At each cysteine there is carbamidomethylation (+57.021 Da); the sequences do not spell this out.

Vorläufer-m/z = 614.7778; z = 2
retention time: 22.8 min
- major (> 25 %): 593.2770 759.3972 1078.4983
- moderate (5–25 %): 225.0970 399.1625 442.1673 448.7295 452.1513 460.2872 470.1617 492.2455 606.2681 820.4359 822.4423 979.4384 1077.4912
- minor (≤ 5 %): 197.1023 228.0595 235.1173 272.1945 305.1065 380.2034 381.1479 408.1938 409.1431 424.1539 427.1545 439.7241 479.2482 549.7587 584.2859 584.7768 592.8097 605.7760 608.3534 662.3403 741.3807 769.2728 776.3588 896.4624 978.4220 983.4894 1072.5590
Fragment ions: {"y4": 460.29, "y6": 662.34, "y7": 759.40, "y7^2+": 380.20, "y8": 896.46, "y8^2+": 448.73, "y9": 983.49, "y9^2+": 492.25, "y10^2+": 549.76, "b4": 470.16, "b7": 769.27, "y7-H2O": 741.38, "y8-H2O^2+": 439.72, "b2-H2O": 228.06, "b4-H2O": 452.15, "a3": 305.11, "a4": 442.17, "p-H2O^2+": 605.78, "p-NH3^2+": 606.27, "int. SH-CO": 197.10, "int. SH": 225.10, "int. HP": 235.12}
Candidate peptides:
1. [Carbamyl]-SDSHPSDALTR: confident
Modified residues: carbamylation on the N-terminus | Chemical formula: C48H77N17O21 | Calculated mass: 1227.5480 Da | Mass error: -5.6 ppm | Bond coverage: 6 of 10 | Protein: Very long-chain specific acyl-CoA dehydrogenase, mitochondrial (ACADVL, P49748) | Protein positions: 52-62 | Taxon: Homo sapiens | Observed mass: 1227.541 Da | Residues whose order the peaks leave open: S6-D7, A8-R11

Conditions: This sample is of Homo sapiens origin. Experimental condition: strain: BT-474; material: cultured breast cancer cells; extract: full proteome, hydrophilic strong anion exchange fractionation; fraction: 8. The digesting enzyme was trypsin. MS2 fragmentation method: HCD.